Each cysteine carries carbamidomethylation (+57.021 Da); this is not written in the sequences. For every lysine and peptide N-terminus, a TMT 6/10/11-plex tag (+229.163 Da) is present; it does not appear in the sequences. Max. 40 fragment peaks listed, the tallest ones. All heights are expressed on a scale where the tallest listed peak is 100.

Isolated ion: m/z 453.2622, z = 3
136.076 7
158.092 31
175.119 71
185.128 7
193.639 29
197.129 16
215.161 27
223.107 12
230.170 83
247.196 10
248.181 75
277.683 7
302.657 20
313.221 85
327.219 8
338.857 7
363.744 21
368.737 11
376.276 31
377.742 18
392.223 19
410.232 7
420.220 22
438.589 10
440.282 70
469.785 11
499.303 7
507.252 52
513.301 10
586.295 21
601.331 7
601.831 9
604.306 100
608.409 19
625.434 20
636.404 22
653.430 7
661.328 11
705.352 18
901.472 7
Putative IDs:
* RAPVTPSSASR (confident)
Modifications: only the fixed ones | Formula: C54[13C]4H101N18[15N]O18 | Calculated monoisotopic mass: 1356.7677 Da | Error: -2.1 ppm | Explained intensity: 64% | Bond coverage: 9 of 10 | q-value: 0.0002 | Organism: Homo sapiens | Precursor neutral mass: 1356.765 Da
Annotated peaks:
158.092: y1-17
175.119: y1
193.639: b1^2
197.129: int. PV
230.170: whole tag
277.683: b3^2
302.657: y6^2
327.219: b4^2
368.737: b5-18^2
377.742: b5^2
420.220: y4
440.282: b2-17
469.785: b7^2
507.252: y5
513.301: b8^2
586.295: y6-18
604.306: y6
625.434: a4
636.404: b4-17
653.430: b4
705.352: y7
901.472: y9

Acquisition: The sample was sourced from Homo sapiens. Sample conditions: material: lung tissue; clinical group: never-smoker lung adenocarcinoma without EGFR or ALK alteration; extract: tryptic peptides, high-pH reversed-phase fraction, global proteome; fraction: 10. The digestion used trypsin. Precursors were fragmented using HCD; instrument: Q Exactive.